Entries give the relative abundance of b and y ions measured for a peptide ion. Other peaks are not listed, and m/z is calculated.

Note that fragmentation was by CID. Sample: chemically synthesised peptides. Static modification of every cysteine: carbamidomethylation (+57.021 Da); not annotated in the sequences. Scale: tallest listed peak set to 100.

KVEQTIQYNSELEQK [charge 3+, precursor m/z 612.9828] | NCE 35
BEGIN PEAKS
[228.1707,6] [b2]
[243.1396,3] [b4++]
[275.1714,17] [y2]
[293.6634,8] [b5++]
[323.6740,2] [y5++]
[350.2054,26] [b6++]
[357.2133,15] [b3]
[367.1900,11] [y6++]
[404.2140,43] [y3]
[414.2347,45] [b7++]
[424.2114,11] [y7++]
[485.2718,18] [b4]
[495.7664,35] [b8++]
[505.7431,58] [y8++]
[517.2980,41] [y4]
[552.7878,79] [b9++]
[569.7724,68] [y9++]
[586.3195,53] [b5]
[596.3038,64] [b10++]
[626.3144,19] [y10++]
[646.3406,38] [y5]
[660.8251,22] [b11++]
[676.8383,2] [y11++]
[699.4036,100] [b6]
[717.3672,45] [b12++]
[733.3727,65] [y6]
[740.8676,14] [y12++]
[781.8885,24] [b13++]
[827.4622,67] [b7]
[845.9178,32] [b14++]
[847.4156,42] [y7]
[854.9230,4] [y14++]
[990.5255,8] [b8]
[1010.4789,46] [y8]
[1104.5684,4] [b9]
[1138.5375,28] [y9]
END PEAKS

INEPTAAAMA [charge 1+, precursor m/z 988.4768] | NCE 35
BEGIN PEAKS
[363.1697,2] [y4]
[454.2296,2] [b4]
[555.2773,1] [b5]
[626.3144,12] [b6]
[632.3073,19] [y7]
[697.3515,26] [b7]
[761.3498,8] [y8]
[768.3887,62] [b8]
[875.3928,2] [y9]
[899.4291,100] [b9]
END PEAKS

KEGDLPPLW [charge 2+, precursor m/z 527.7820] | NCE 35
BEGIN PEAKS
[205.0972,36] [y1]
[318.1812,4] [y2]
[320.6687,1] [b6++]
[369.1951,7] [b7++]
[415.2340,12] [y3]
[425.7371,5] [b8++]
[430.1932,6] [b4]
[512.2867,77] [y4]
[543.2773,65] [b5]
[625.3708,4] [y5]
[640.3301,10] [b6]
[737.3828,5] [b7]
[797.4192,2] [y7]
[850.4669,100] [b8]
END PEAKS

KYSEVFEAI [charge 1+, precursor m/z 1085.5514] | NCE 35
BEGIN PEAKS
[479.2500,4] [y4]
[508.2402,4] [b4]
[607.3086,17] [b5]
[754.3770,21] [b6]
[794.3931,2] [y7]
[883.4196,55] [b7]
[954.4567,100] [b8]
[957.4564,3] [y8]
END PEAKS

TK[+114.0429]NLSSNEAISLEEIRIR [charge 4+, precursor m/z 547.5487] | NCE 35
BEGIN PEAKS
[272.4960,3] [y6+++]
[279.1977,1] [y4++]
[286.1635,1] [b4++]
[329.6796,6] [b5++]
[343.7190,2] [y5++]
[344.1928,4] [b2]
[373.1956,3] [b6++]
[376.8960,7] [y9+++]
[408.2403,5] [y6++]
[430.2170,7] [b7++]
[458.2358,3] [b3]
[464.7823,14] [y7++]
[481.6036,17] [y12+++]
[494.7383,37] [b8++]
[508.2984,77] [y8++]
[510.6143,20] [y13+++]
[530.2569,17] [b9++]
[539.6249,4] [y14+++]
[557.3882,1] [y4]
[564.8404,100] [y9++]
[571.3198,9] [b4]
[577.3196,3] [y15+++]
[586.7990,10] [b10++]
[600.3589,62] [y10++]
[615.3339,4] [y16+++]
[630.3149,4] [b11++]
[633.9972,2] [b16+++]
[658.3519,14] [b5]
[664.8802,29] [y11++]
[671.6919,2] [b17+++]
[686.4308,3] [y5]
[686.8570,2] [b12++]
[696.0466,3] [y17+++]
[721.9017,11] [y12++]
[745.3839,7] [b6]
[751.3783,1] [b13++]
[765.4177,23] [y13++]
[808.9338,6] [y14++]
[859.4268,2] [b7]
[1043.5662,1] [y17++]
[1059.5065,2] [b9]
END PEAKS

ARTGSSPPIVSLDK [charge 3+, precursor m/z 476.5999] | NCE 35
BEGIN PEAKS
[262.1397,1] [y2]
[281.1658,5] [y5++]
[329.1932,31] [b3]
[375.2238,3] [y3]
[377.6957,13] [b8++]
[386.2146,4] [b4]
[434.7606,100] [y8++]
[462.2558,9] [y4]
[483.7720,3] [b10++]
[521.7926,3] [y10++]
[527.2880,3] [b11++]
[560.2787,53] [b6]
[561.3243,24] [y5]
[641.3435,2] [b13++]
[657.3315,1] [b7]
[674.4083,9] [y6]
[771.4611,38] [y7]
[867.4683,1] [b9]
[868.5139,4] [y8]
END PEAKS

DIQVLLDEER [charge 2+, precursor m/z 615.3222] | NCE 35
BEGIN PEAKS
[175.1190,2] [y1]
[229.1183,11] [b2]
[304.1616,10] [y2]
[357.1768,44] [b3]
[387.7032,2] [y6++]
[433.2041,17] [y3]
[437.2375,3] [y7++]
[456.2453,58] [b4]
[501.2667,63] [y8++]
[548.2311,100] [y4]
[557.8088,38] [y9++]
[569.3293,82] [b5]
[661.3151,98] [y5]
[682.4134,76] [b6]
[774.3992,93] [y6]
[797.4404,10] [b7]
[873.4677,51] [y7]
[926.4829,9] [b8]
[1001.5262,35] [y8]
[1055.5255,10] [b9]
END PEAKS